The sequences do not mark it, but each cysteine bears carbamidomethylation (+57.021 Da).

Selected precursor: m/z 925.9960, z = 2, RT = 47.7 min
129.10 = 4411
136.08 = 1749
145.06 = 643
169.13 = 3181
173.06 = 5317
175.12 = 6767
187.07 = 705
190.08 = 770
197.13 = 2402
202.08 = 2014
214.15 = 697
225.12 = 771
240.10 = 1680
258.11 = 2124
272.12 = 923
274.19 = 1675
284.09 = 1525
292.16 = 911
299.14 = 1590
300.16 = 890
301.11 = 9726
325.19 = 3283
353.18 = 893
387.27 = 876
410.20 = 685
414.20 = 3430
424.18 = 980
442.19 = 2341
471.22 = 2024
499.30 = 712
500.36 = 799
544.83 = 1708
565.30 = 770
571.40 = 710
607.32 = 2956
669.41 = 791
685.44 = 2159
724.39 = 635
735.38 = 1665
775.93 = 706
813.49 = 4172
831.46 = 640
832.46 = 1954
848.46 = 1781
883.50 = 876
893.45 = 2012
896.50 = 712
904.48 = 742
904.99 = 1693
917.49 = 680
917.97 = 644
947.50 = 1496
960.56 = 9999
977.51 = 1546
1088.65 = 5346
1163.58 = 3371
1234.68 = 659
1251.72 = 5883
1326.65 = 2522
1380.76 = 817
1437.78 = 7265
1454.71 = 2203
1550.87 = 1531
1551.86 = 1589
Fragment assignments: 175.12 -> y1+; 274.19 -> y2+; 387.27 -> y3+; 500.36 -> y4+; 571.40 -> y5+; 685.44 -> y6+; 813.49 -> y7+; 960.56 -> y8+; 1088.65 -> y9+; 544.83 -> y9++; 1251.72 -> y10+; 1380.76 -> y11+; 1437.78 -> y12+; 1550.87 -> y13+; 775.93 -> y13++; 173.06 -> b1+; 301.11 -> b2+; 414.20 -> b3+; 471.22 -> b4+; 1234.68 -> y10-NH3+; 831.46 -> y14-NH3++; 284.09 -> b2-NH3+; 145.06 -> a1+; 917.49 -> precursor-NH3++; 187.07 -> int(GE); 292.16 -> int(YK); 300.16 -> int(LGE); 136.08 -> imm(Y)
Best hit: [+43.0058]-EQLGEYKFQNALLVR (firm, 99%)
Mods: carbamylation on the N-terminus
Formula: C83H131N23O25
Theoretical neutral mass: 1849.9686 Da
Mass error: +4.8 ppm
Backbone bonds with an ion: 14 of 14
Protein match: Albumin (ALB, P02768)

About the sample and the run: Material from Homo sapiens was analysed. Sample details: material: lung tissue; clinical group: lung squamous cell carcinoma tumor; method: label-free LC-MS/MS, Q Exactive, basic reversed-phase fractionation; fraction: bRPLC fraction 01. Ions fragmented via HCD.